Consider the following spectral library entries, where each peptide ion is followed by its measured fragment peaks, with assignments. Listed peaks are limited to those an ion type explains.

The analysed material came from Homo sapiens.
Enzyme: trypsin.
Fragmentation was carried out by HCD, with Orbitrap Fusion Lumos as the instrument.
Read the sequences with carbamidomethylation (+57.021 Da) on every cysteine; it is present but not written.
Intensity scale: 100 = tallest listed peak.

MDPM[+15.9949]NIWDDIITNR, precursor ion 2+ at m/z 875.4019
159.0914 10 imm(W)
175.1187 10 y1
245.0947 17 internal-PM[+15.9949]
359.1376 12 internal-PM[+15.9949]N
390.2092 17 y3
472.2209 14 internal-PM[+15.9949]NI
503.2942 6 y4
605.2053 6 b5
616.3779 8 y5
718.2880 12 b6
720.3660 19 y12-CH4SO++
731.4031 16 y6
752.3646 51 y12++
846.4307 19 y7
1032.5092 100 y8
1145.5946 13 y9
1259.6387 23 y10
ID confidence: almost certain, 98%

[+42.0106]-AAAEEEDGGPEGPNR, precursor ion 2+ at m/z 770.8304
173.0918 22 internal-AE-CO
175.1185 26 y1
185.0917 94 b2
201.0869 32 internal-AE
256.1289 100 b3
259.0922 25 internal-EE
272.1232 14 internal-AAE
385.1710 40 b4
386.2145 25 y3
443.2360 94 y4
514.2143 20 b5
669.3308 68 y6
726.3528 60 y7
783.3738 91 y8
898.3996 83 y9
1027.4440 86 y10
1138.4741 18 y11-H2O
1156.4854 99 y11
1285.5298 60 y12
ID confidence: almost certain, 99%

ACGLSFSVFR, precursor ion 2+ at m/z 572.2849
120.0806 28 imm(F)
175.1188 23 y1
204.0799 11 a2
232.0747 20 b2
289.0961 23 b3
508.2868 12 y4
655.3555 20 y5
742.3874 59 y6
855.4681 13 y7
912.4931 100 y8
ID confidence: almost certain, 99%

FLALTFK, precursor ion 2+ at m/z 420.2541
120.0806 100 imm(F)
129.1020 9 y1-H2O
130.0861 3 y1-NH3
147.1125 12 y1
157.1333 5 internal-LA-CO
185.1282 8 internal-LA
197.1280 1 internal-LT-H2O
215.1387 2 internal-LT
221.1281 5 internal-TF-CO
233.1645 76 a2
249.1230 2 internal-TF
261.1594 15 b2
268.1653 10 internal-ALT-H2O
276.1704 4 y2-H2O
286.1758 14 internal-ALT
294.1808 29 y2
298.2122 1 internal-LAL
332.1965 3 b3
344.1964 2 internal-LTF-H2O
362.2073 1 internal-LTF
377.2174 3 y3-H2O
395.2284 28 y3
399.2596 2 internal-LALT
433.2437 2 internal-ALTF
490.3018 2 y4-H2O
508.3121 14 y4
528.3169 1 b5-H2O
561.3383 5 y5-H2O
579.3492 87 y5
674.4229 2 y6-H2O
692.4327 30 y6
ID confidence: almost certain, 99%